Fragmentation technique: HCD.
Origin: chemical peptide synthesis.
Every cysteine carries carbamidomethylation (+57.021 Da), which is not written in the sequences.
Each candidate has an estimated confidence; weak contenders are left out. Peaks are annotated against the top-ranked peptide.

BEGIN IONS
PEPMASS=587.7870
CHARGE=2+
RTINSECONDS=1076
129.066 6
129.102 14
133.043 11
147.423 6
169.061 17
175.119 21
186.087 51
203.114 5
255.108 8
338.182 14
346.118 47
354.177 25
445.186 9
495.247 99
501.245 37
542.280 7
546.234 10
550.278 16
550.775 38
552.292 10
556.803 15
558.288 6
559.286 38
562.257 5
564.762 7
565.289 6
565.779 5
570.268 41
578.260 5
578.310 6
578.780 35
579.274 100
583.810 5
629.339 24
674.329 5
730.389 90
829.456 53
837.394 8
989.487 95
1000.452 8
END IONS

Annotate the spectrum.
{"175.119": "y1 +R", "338.182": "y2 +Y", "501.245": "y3 +Y", "629.339": "y4 +K", "730.389": "y5 +T", "829.456": "y6 +V", "989.487": "y7 +C", "495.247": "y7++", "186.087": "b2 +GQ", "346.118": "b3 +C", "445.186": "b4 +V", "546.234": "b5 +T", "674.329": "b6 +K", "837.394": "b7 +Y", "1000.452": "b8 +Y", "169.061": "b2-NH3", "578.780": "p-H2O++", "579.274": "p-NH3++", "133.043": "Imm-C(cam)"}

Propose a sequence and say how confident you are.
GQCVTKYYR (near certain, 99%)

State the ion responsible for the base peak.
The signal at m/z 579.274 corresponds to p-NH3++, namely the whole peptide after loss of ammonia.

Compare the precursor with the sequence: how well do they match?
The error is -0.5 ppm, given a calculated m/z of 587.7873.

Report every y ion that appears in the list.
y1, y2, y3, y4, y5, y6 and y7.

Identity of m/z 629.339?
For m/z 629.339, the assignment is y4: the last 4 residues (KYYR), charge 1+.